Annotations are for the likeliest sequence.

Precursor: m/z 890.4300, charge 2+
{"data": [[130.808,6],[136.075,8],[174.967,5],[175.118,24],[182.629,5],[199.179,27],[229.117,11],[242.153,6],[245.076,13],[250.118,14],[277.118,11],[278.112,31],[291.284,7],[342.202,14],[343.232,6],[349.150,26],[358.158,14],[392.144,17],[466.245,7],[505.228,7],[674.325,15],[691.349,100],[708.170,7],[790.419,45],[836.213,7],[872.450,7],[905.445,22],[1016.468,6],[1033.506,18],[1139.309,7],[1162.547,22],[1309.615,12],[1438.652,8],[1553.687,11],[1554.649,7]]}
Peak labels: 175.118 [y1 +R], 466.245 [y4 +GAY], 691.349 [y6 +PQ], 790.419 [y7 +V], 905.445 [y8 +D], 1033.506 [y9 +Q], 1162.547 [y10 +E], 1309.615 [y11 +F], 1438.652 [y12 +E], 1553.687 [y13 +D], 342.202 [b3 +ILD], 674.325 [y6-NH3], 1016.468 [y9-NH3], 199.179 [a2], 229.117 [internal LD], 245.076 [internal DE], 277.118 [internal EF], 358.158 [internal LDE], 392.144 [internal DEF], 505.228 [internal LDEF], 136.075 [imm(Y)]
Shortlist:
* ILDEFEQDVPQGAYR	99%
PTMs: none; Elemental formula: C79H118N20O27; Bonds covered: 10 of 14; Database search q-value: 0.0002; Protein's organism: Nitrospira moscoviensis; Measured neutral mass: 1778.845 Da

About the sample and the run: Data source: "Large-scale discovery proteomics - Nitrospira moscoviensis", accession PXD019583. The origin of the sample is Nitrospira moscoviensis. Digestion: trypsin. The data come from Q Exactive.